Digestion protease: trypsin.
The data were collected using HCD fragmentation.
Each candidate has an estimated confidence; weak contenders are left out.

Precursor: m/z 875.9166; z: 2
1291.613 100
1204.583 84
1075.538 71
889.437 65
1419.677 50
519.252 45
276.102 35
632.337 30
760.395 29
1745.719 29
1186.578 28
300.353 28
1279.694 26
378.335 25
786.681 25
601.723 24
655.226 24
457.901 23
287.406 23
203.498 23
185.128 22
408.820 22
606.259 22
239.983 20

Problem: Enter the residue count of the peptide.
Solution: Number of residues: 15.

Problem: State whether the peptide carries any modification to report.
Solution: Affirmative: oxidation on M3.

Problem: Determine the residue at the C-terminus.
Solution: Arginine (R).

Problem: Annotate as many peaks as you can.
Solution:
* 185.128 = b(2)
* 276.102 = internal M[Oxidation]Q
* 519.252 = y(4)
* 632.337 = y(5)
* 760.395 = y(6)
* 889.437 = y(7)
* 1075.538 = y(9)
* 1186.578 = y(10)-H2O
* 1204.583 = y(10)
* 1291.613 = y(11)
* 1419.677 = y(12)

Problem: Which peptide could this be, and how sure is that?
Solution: AIM[Oxidation]QSESVEQLSQER
Confidence in the match: 0.99

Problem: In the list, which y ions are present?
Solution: y4, y5, y6, y7, y9, y10, y11 and y12.

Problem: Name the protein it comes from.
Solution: CBS domain protein (CT1038, Q8KDK9), residues 308 to 322.

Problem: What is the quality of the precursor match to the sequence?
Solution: We calculate m/z 875.9174, so the error is -1.0 ppm.